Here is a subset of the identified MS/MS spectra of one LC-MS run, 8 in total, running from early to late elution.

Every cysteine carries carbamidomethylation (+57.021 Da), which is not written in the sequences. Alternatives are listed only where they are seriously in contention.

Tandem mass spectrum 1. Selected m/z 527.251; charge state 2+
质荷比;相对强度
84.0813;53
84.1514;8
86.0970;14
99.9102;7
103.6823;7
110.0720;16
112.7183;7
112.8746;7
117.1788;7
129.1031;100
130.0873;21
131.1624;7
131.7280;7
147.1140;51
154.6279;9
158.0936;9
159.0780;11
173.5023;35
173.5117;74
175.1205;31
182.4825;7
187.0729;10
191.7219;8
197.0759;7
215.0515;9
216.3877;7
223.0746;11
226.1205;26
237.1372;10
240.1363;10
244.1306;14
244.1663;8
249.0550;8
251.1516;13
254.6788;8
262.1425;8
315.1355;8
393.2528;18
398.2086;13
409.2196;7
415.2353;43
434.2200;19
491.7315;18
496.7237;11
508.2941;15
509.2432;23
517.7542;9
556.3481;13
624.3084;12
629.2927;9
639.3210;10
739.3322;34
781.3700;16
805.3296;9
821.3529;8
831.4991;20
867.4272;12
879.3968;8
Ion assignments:
m/z 84.0813: K-NH3 immonium
m/z 129.1031: y1-H2O
m/z 130.0873: y1-NH3
m/z 147.1140: y1
m/z 159.0780: a2
m/z 187.0729: b2
m/z 244.1306: y2-H2O
m/z 262.1425: y2
m/z 434.2200: y7^2
m/z 491.7315: y8^2
m/z 624.3084: y5
m/z 629.2927: b6
m/z 739.3322: y6
m/z 867.4272: y7
Likeliest peptide: ADKDAQYDK
Est. probability: 99%
Calculated monoisotopic mass: 1052.4775 Da; Intensity explained: 38%; Protein match: Homocitrate dehydratase, mitochondrial (ACO2, P39533); Order not shown by the fragments: A5-Q6

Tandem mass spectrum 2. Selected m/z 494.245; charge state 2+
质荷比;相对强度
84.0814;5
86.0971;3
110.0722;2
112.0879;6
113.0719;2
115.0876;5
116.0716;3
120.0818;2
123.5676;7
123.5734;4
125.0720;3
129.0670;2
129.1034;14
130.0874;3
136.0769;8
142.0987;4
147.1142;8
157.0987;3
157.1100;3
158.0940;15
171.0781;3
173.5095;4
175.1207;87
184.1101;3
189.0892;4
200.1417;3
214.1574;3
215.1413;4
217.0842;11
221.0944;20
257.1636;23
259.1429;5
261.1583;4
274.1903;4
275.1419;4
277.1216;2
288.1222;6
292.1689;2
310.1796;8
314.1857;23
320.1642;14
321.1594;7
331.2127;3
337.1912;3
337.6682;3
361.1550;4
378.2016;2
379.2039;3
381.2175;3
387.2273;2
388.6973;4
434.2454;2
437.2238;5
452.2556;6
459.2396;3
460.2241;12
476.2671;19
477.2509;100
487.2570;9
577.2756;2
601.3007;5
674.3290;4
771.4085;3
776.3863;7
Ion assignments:
m/z 84.0814: K-NH3 immonium
m/z 129.1034: y1-H2O
m/z 130.0874: y1-NH3
m/z 147.1142: y1
m/z 189.0892: a2
m/z 217.0842: b2
m/z 261.1583: y2
m/z 288.1222: b3
m/z 487.2570: y4
m/z 601.3007: y5
m/z 771.4085: y7
Likeliest peptide: TDAVNPENK
Est. probability: 90%
Calculated monoisotopic mass: 986.4669 Da; Intensity explained: 13%; Protein match: Uncharacterized protein YMR196W (YMR196W, Q04336); Order not shown by the fragments: T1-D2, P6-E7

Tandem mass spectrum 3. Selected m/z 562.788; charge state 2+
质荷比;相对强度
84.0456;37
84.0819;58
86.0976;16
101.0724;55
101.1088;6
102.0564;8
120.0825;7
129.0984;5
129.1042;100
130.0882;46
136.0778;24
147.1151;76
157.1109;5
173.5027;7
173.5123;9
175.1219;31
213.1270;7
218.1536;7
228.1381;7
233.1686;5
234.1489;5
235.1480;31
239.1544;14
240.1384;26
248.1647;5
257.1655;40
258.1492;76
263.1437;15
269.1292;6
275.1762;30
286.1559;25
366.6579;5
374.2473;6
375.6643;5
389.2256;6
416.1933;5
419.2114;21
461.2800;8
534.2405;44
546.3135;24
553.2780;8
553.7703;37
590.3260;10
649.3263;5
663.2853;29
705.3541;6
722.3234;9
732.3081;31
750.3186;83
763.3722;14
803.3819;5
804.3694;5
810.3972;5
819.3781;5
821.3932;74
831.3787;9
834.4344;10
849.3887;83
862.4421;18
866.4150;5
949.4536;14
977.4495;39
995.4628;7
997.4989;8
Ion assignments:
m/z 84.0456: Q-NH3 immonium
m/z 84.0819: K-NH3 immonium
m/z 101.0724: Q immonium
m/z 101.1088: K immonium
m/z 129.1042: y1-H2O
m/z 130.0882: y1-NH3
m/z 136.0778: Y immonium
m/z 147.1151: y1
m/z 235.1480: a2
m/z 248.1647: y2
m/z 263.1437: b2
m/z 649.3263: y6
m/z 763.3722: y7
m/z 862.4421: y8
Likeliest peptide: VYVNSQADTK
Est. probability: 99%
Calculated monoisotopic mass: 1123.5510 Da; Intensity explained: 34%; Protein match: Imidazole glycerol phosphate synthase hisHF (HIS7, P33734); Order not shown by the fragments: V1-Y2, S5-D8

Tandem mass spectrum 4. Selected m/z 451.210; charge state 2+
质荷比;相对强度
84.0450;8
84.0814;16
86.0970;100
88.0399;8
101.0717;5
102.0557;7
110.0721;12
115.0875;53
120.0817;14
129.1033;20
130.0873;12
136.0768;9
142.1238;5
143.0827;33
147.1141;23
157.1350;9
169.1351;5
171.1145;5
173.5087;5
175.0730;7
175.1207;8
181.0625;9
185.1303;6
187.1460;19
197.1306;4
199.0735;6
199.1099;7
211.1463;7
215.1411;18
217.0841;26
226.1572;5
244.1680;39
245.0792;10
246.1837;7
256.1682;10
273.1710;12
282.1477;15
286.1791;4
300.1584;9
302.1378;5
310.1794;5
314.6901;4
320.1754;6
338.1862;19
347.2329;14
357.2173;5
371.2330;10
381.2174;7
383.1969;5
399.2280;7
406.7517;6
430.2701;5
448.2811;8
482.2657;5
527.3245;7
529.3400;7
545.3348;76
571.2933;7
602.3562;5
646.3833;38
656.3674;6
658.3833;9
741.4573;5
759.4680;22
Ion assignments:
m/z 84.0450: Q-NH3 immonium
m/z 84.0814: K-NH3 immonium
m/z 88.0399: a1
m/z 101.0717: Q immonium
m/z 120.0817: F immonium
m/z 129.1033: y1-H2O
m/z 130.0873: y1-NH3
m/z 136.0768: Y immonium
m/z 147.1141: y1
m/z 175.0730: a2
m/z 310.1794: y2
m/z 571.2933: y5
Likeliest peptide: DSQGGFYK
Est. probability: 90%
Calculated monoisotopic mass: 900.3977 Da; Intensity explained: 15%; Protein match: Ubiquitin carboxyl-terminal hydrolase 6 (UBP6, P43593); Order not shown by the fragments: D1-Q3, G4-F6

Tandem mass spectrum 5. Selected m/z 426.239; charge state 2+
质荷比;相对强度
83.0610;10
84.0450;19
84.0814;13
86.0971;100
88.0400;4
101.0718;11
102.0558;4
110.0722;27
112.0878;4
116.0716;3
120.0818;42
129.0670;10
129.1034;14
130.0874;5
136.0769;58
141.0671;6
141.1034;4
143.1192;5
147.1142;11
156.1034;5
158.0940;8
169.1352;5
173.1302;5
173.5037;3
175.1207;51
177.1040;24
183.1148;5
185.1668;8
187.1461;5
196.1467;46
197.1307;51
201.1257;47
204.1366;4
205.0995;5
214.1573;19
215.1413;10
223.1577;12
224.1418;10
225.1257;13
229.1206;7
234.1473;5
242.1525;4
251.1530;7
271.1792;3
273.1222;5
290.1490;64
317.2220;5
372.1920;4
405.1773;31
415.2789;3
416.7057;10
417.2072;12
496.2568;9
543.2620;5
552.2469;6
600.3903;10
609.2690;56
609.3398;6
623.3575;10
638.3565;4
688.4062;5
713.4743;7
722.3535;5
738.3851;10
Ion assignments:
m/z 86.0971: L/I immonium
m/z 88.0400: D immonium
m/z 112.0878: R-NH3 immonium
m/z 136.0769: Y immonium
m/z 158.0940: y1-NH3
m/z 175.1207: y1
m/z 201.1257: a2
m/z 229.1206: b2
m/z 271.1792: y2-NH3
m/z 623.3575: y5
m/z 738.3851: y6
Likeliest peptide: IDATYIR
Est. probability: 85%
Calculated monoisotopic mass: 850.4549 Da; Intensity explained: 31%; Protein match: Protein phosphatase 1 regulatory subunit SDS22 (SDS22, P36047); Order not shown by the fragments: A3-I6

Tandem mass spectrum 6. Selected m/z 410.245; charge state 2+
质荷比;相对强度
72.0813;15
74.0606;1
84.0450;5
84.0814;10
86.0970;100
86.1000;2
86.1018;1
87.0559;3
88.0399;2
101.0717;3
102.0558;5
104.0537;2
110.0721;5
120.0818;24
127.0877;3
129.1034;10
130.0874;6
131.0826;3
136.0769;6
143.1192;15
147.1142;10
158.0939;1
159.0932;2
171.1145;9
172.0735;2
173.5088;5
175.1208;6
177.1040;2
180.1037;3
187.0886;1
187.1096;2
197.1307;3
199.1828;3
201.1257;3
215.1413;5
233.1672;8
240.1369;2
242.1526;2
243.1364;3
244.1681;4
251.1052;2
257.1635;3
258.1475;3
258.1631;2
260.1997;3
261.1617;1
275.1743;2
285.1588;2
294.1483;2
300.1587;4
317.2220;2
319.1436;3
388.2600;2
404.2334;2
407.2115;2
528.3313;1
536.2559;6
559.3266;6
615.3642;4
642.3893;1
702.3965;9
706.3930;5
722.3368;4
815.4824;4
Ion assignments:
m/z 84.0450: Q-NH3 immonium
m/z 84.0814: K-NH3 immonium
m/z 86.0970: L/I immonium
m/z 87.0559: N immonium
m/z 101.0717: Q immonium
m/z 120.0818: F immonium
m/z 129.1034: y1-H2O
m/z 130.0874: y1-NH3
m/z 147.1142: y1
m/z 172.0735: internal GN
m/z 233.1672: a2
m/z 242.1526: internal IQ
m/z 257.1635: y2-H2O
m/z 258.1475: y2-NH3
m/z 261.1617: b2
m/z 275.1743: y2
m/z 285.1588: internal GNI
m/z 319.1436: internal FGN
m/z 388.2600: y3
m/z 559.3266: y5
m/z 706.3930: y6
Likeliest peptide: LFGNIQK
Est. probability: 99%
Calculated monoisotopic mass: 818.4650 Da; Intensity explained: 57%; Protein match: DNA-directed RNA polymerase II subunit RPB1 (RPO21, P04050); Order not shown by the fragments: G3-N4

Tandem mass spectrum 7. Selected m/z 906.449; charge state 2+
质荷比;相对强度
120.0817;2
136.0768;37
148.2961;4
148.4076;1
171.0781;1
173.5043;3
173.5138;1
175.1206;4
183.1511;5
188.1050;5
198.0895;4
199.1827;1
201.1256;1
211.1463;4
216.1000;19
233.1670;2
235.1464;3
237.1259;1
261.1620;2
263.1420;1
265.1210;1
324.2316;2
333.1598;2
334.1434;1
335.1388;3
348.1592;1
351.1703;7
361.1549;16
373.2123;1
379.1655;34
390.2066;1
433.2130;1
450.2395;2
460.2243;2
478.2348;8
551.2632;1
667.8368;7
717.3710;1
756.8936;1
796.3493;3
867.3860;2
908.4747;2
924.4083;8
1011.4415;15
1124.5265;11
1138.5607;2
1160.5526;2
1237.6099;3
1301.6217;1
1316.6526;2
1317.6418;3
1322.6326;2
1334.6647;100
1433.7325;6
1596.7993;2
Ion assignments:
m/z 120.0817: F immonium
m/z 136.0768: Y immonium
m/z 175.1206: y1
m/z 183.1511: internal PI-CO
m/z 188.1050: a2
m/z 198.0895: b2-H2O
m/z 201.1256: internal LS
m/z 211.1463: internal PI
m/z 216.1000: b2
m/z 235.1464: internal YV-CO
m/z 237.1259: internal TY-CO
m/z 263.1420: internal YV
m/z 265.1210: internal TY
m/z 324.2316: internal PIL
m/z 351.1703: a3
m/z 361.1549: b3-H2O
m/z 379.1655: b3
m/z 450.2395: a4
m/z 460.2243: b4-H2O
m/z 478.2348: b4
m/z 551.2632: y4
m/z 667.8368: y12^2
m/z 717.3710: y13^2
m/z 796.3493: y6
m/z 867.3860: y7
m/z 924.4083: y8
m/z 1011.4415: y9
m/z 1124.5265: y10
m/z 1237.6099: y11
m/z 1316.6526: y12-H2O
m/z 1317.6418: y12-NH3
m/z 1334.6647: y12
m/z 1433.7325: y13
m/z 1596.7993: y14
Likeliest peptide: NTYVPILSGANMNFDR
Est. probability: 99%
Calculated monoisotopic mass: 1810.8672 Da; Intensity explained: 90%; Protein match: Threonine dehydratase, mitochondrial (ILV1, P00927); Order not shown by the fragments: N1-T2, N11-M12, N13-D15

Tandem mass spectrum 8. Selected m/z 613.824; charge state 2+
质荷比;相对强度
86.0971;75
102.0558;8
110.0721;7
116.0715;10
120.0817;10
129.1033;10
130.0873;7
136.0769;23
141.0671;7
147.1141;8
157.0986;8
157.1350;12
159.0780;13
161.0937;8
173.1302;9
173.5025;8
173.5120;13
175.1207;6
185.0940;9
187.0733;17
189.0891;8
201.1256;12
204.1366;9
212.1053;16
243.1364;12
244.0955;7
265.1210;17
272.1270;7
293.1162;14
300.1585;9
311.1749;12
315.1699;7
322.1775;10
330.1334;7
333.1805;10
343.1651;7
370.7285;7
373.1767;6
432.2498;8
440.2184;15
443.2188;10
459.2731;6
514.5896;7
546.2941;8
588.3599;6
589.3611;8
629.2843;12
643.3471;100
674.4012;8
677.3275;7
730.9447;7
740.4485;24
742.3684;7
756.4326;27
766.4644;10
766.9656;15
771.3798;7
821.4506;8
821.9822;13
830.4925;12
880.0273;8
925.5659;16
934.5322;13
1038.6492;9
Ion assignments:
m/z 86.0971: L/I immonium
m/z 102.0558: E immonium
m/z 120.0817: F immonium
m/z 129.1033: y1-H2O
m/z 130.0873: y1-NH3
m/z 136.0769: Y immonium
m/z 147.1141: y1
m/z 265.1210: a2
m/z 293.1162: b2
m/z 821.4506: y7
m/z 934.5322: y8
Likeliest peptide: YEIDIADFIK
Est. probability: 90%
Calculated monoisotopic mass: 1225.6231 Da; Intensity explained: 24%; Protein match: Cytosolic neutral trehalase (NTH1, P32356); Order not shown by the fragments: Y1-E2, D4-I9

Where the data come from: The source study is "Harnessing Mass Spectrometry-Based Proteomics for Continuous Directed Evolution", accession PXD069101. The biological material was derived from Saccharomyces cerevisiae. Yeast OrthoRep populations carrying the Arabidopsis methionine synthases AtMS1 or AtMS2 were continuously evolved under rising selenomethionine in methionine-free medium. Label-free untargeted proteomics compared evolved with unevolved (starter) populations of each enzyme to assess target enzyme abundance and host methionine metabolic adaptation. Sample details: method: nano C18 LC, Orbitrap Fusion DDA, label-free. The digestion used trypsin. The peptide ions were fragmented by HCD.